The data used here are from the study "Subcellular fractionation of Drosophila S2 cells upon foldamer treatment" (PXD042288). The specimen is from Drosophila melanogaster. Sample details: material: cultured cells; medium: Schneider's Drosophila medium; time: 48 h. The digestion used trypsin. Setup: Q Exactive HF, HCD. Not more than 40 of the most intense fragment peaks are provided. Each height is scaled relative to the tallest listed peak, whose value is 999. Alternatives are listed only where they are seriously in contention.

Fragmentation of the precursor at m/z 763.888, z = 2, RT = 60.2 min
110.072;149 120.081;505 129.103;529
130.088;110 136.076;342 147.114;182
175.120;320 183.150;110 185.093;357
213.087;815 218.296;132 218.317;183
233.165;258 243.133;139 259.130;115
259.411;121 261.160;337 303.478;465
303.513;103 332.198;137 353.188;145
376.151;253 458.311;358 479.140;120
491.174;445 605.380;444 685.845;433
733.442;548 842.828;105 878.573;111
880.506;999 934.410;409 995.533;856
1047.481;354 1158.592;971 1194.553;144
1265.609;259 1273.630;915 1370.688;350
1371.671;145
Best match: GVPDYDFQFGLIR - very high, 99%
Intensity explained: 65% | Backbone bonds with an ion: 9 of 12 | Organism: Drosophila melanogaster | Residues whose order the peaks leave open: G1-V2, G10-I12
Interpreted peaks: 120.08 imm. F | 129.10 a2 | 136.08 imm. Y | 175.12 y1 | 185.09 int(PD-CO) | 213.09 int(PD) | 376.15 int(PDY) | 458.31 y4 | 605.38 y5 | 685.85 y11²⁺ | 733.44 y6 | 880.51 y7 | 995.53 y8 | 1158.59 y9 | 1273.63 y10 | 1370.69 y11